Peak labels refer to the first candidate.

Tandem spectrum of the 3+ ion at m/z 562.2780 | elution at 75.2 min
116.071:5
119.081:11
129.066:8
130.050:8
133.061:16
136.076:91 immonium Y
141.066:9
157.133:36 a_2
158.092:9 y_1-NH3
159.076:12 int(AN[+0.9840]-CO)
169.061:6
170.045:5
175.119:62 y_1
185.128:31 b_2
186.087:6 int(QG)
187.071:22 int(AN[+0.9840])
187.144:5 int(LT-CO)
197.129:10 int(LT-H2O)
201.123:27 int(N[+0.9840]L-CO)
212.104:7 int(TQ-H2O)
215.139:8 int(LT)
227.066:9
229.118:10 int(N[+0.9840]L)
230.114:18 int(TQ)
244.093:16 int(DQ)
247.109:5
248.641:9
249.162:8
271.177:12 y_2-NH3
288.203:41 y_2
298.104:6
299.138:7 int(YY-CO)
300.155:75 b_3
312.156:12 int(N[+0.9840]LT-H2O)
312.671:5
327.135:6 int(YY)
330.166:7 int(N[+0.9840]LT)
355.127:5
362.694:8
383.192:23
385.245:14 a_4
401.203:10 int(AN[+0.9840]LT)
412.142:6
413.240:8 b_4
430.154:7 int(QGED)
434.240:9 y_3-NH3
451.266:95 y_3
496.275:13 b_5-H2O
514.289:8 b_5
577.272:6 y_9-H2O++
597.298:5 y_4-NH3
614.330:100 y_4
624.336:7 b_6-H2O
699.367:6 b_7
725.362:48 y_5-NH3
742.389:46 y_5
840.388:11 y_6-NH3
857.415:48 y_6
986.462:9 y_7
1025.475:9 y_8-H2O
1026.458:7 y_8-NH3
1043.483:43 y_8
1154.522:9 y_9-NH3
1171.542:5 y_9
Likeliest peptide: LAN[+0.9840]LTQGEDQYYLR
Match confidence: firm, 99%
Close rivals: none
Mods: deamidation on N3 | Formula: C74H113N19O26 | Theoretical neutral mass: 1683.8104 Da | Mass error: +1.0 ppm | Matched intensity: 87% | Bonds covered: 12 of 13 | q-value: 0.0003 | Protein: Clusterin (CLU, P10909) | Organism: Homo sapiens | Stretches of unproven order: L1-A2

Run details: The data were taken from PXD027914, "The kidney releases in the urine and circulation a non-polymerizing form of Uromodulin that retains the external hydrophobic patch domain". The sample derives from Homo sapiens. Experimental condition: material: urine; method: Orbitrap Exploris 480, FAIMS 3 compensation voltages, 180 min gradient. The proteins had been digested by trypsin. These are HCD spectra.